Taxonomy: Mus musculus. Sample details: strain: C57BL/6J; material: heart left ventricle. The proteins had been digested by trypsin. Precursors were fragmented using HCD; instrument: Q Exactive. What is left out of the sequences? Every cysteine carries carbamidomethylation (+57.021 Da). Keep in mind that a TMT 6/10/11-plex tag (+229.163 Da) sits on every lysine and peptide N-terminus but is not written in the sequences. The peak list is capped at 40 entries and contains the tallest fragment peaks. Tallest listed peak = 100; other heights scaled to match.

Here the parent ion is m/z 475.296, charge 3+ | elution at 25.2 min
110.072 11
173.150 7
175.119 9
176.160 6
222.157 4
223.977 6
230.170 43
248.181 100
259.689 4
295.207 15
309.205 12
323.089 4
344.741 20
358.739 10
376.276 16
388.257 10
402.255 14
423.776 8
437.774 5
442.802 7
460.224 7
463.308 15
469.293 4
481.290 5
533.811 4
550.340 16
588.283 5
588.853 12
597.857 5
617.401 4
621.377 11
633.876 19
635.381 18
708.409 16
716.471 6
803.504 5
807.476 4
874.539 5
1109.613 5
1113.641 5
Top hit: KESASSK, very high, 99%
Modifications: only the fixed ones; Monoisotopic mass: 1422.8651 Da; Backbone bonds with an ion: 5 of 6; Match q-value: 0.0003; Protein match: Pituitary homeobox 2 (Pitx2, P97474); Neutral mass: 1422.866 Da; Order not shown by the fragments: K1-E2
Peak annotations:
230.17	tag ion
358.74	b2^2+
376.28	y1
402.26	b3^2+
437.77	b4^2+
463.31	y2
469.29	prec-H2O^3+
481.29	b5^2+
550.34	y3
621.38	y4
708.41	y5
716.47	b2
803.50	b3
874.54	b4